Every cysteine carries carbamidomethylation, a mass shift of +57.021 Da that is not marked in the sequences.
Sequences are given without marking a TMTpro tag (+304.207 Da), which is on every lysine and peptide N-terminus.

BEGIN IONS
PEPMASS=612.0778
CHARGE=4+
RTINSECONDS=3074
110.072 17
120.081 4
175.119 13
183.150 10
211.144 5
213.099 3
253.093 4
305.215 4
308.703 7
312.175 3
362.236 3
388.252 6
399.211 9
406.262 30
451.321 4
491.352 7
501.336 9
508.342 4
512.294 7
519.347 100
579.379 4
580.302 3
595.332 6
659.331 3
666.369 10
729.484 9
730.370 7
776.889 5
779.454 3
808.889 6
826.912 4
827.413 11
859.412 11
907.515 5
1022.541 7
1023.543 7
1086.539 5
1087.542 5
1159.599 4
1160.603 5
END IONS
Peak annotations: [(175.12, "y1 +R"), (312.18, "y2 +H"), (399.21, "y3 +S"), (512.29, "y4 +L"), (659.33, "y5 +M(+15.99)"), (730.37, "y6 +A"), (1086.54, "y9 +DQI"), (406.26, "b1 +T"), (519.35, "b2 +L"), (729.48, "b4 +PL"), (595.33, "y5-CH4SO"), (666.37, "y6-CH4SO"), (779.45, "y7-CH4SO"), (907.52, "y8-CH4SO"), (1022.54, "y9-CH4SO"), (1159.60, "y10-CH4SO"), (501.34, "b2-H2O"), (491.35, "a2"), (183.15, "internal LP-CO"), (211.14, "internal LP"), (253.09, "internal HD"), (110.07, "imm H"), (120.08, "imm F"), (305.22, "intact tag"), (1023.54, "y9-CH4SO iso1"), (1087.54, "y9 iso1"), (1160.60, "y10-CH4SO iso1")]
Peptide: TLPLTGSTFHDQIAM(+15.99)LSHR
Estimated probability: 0.99
Lower-ranked matches: n/a
PTMs: oxidation on M15
Chemical formula: C101[13C]7H174N28[15N]2O32S
Bonds covered: 10 of 18
Protein match: Double-stranded RNA-specific adenosine deaminase (ADAR, P55265)
Organism: Homo sapiens

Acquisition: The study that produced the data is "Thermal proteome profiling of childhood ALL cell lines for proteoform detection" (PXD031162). The material is from Homo sapiens. Sample details: material: cells; health: childhood B cell precursor acute lymphoblastic leukemia; extract: soluble protein after heat treatment; fraction: 55. The protease used was trypsin. Fragment spectra were generated by HCD and measured on Q Exactive HF.